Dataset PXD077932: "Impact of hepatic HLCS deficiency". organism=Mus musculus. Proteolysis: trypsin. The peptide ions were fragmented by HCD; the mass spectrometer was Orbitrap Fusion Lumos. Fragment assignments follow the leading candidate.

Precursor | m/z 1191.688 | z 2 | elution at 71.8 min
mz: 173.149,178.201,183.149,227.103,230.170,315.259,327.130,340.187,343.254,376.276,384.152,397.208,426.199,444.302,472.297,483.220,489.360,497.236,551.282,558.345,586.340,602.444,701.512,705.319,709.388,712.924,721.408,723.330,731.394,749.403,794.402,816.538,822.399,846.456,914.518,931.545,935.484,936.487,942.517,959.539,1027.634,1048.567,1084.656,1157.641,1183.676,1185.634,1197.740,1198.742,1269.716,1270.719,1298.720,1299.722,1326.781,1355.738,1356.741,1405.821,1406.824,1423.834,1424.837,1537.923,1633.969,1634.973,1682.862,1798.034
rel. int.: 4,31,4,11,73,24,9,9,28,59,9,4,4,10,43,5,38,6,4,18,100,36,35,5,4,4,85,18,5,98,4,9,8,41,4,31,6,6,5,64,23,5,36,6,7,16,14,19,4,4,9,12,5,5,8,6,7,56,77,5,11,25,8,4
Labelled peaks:
mz,ion
376.276,y(1) +K(tmt)
489.360,y(2) +L
602.444,y(3) +L
701.512,y(4) +V
816.538,y(5) +D
1027.634,y(7) +PN
1084.656,y(8) +G
1197.740,y(9) +L
1326.781,y(10) +E
1423.834,y(11) +P
1633.969,y(13) +PI
343.254,b(1) +(tmt)-L
472.297,b(2) +E
586.340,b(3) +N
749.403,b(4) +Y
846.456,b(5) +P
959.539,b(6) +I
1185.634,b(8) +PE
1298.720,b(9) +L
1355.738,b(10) +G
1405.821,y(11)-H2O
731.394,b(4)-H2O
942.517,b(6)-NH3
315.259,a(1)
444.302,a(2)
558.345,a(3)
721.408,a(4)
931.545,a(6)
1157.641,a(8)
1270.719,a(9)
227.103,int PE
327.130,int PND
340.187,int IPE
384.152,int GPND
397.208,int PELG
426.199,int PNDV
230.170,tag ion
1198.742,y(9) isotope
1299.722,b(9) isotope
1356.741,b(10) isotope
1406.824,y(11)-H2O isotope
1424.837,y(11) isotope
Proposed sequence: (tmt)-LENYPIPELGPNDVLLK(tmt) [very high, 99%]
PTMs: a TMT 6/10/11-plex tag on the N-terminus and a TMT 6/10/11-plex tag on K17
Theoretical neutral mass: 2381.3612 Da
Share of listed intensity explained: 87%
Source protein: Sorbitol dehydrogenase (Sord, Q64442)
Position in protein: 22-38
Stretches of unproven order: P11-N12